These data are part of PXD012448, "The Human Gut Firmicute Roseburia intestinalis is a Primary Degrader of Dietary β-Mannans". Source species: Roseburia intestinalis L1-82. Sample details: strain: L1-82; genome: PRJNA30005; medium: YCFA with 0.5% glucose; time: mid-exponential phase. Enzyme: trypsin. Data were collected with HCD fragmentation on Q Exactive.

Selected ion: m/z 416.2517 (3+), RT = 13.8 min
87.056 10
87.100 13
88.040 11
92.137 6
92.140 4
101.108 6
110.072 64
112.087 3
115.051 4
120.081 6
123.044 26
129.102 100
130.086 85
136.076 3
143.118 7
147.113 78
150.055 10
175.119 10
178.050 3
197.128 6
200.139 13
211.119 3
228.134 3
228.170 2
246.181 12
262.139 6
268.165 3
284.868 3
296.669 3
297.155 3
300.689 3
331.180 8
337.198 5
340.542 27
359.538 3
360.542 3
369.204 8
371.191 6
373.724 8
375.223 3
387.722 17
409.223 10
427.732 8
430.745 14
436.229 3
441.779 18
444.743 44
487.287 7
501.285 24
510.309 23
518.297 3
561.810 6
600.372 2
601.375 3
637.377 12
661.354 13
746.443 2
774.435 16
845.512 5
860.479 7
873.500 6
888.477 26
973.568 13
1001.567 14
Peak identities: 147.113 = y1, 246.181 = y2, 441.779 = y9++, 510.309 = y10++, 340.542 = y10+++, 115.051 = b2, 228.134 = b3, 436.229 = b5, 296.669 = b6++, 409.223 = b9++, 888.477 = b10, 444.743 = b10++, 1001.567 = b11, 501.285 = b11++, 129.102 = y1-H2O, 130.086 = y1-NH3, 228.170 = y2-H2O, 87.056 = a2, 200.139 = a3, 860.479 = a10, 973.568 = a11, 297.155 = PAGA internal, 101.108 = Imm-K, 110.072 = Imm-H, 112.087 = Imm-R-NH3
Call: GGIHARPAGALVK
Conf.: 99%
Chemical formula: C55H95N19O14
Calculated monoisotopic mass: 1245.7306 Da
Error: +2.1 ppm
Matched intensity: 68%
Bonds covered: 9 of 12
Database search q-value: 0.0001
Precursor neutral mass: 1245.733 Da
Stretches of unproven order: P7-G9